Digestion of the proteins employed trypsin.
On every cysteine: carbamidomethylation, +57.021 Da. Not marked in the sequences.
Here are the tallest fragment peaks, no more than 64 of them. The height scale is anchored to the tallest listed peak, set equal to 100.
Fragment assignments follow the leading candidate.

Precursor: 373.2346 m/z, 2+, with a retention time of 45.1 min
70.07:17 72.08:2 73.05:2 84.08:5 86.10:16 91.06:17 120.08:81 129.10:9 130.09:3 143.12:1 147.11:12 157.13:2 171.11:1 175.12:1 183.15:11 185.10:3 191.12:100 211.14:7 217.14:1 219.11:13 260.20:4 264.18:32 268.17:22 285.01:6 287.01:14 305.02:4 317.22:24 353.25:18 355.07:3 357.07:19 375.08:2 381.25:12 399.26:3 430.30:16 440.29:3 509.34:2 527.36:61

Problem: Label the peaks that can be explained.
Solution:
147.11  y1+ +K
260.20  y2+ +L
317.22  y3+ +G
430.30  y4+ +L
527.36  y5+ +P
264.18  y5++
219.11  b2+ +AF
129.10  y1-H2O+
130.09  y1-NH3+
191.12  a2+
143.12  int LG-CO
171.11  int LG
183.15  int PL-CO
211.14  int PL
268.17  int PLG
381.25  int PLGL
70.07  imm P
84.08  imm K-NH3
86.10  imm L/I
120.08  imm F

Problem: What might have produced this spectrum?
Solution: AFPLGLK
Match probability: 99%
Close rivals: n/a

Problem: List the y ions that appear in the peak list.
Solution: y1, y2, y3, y4 and y5.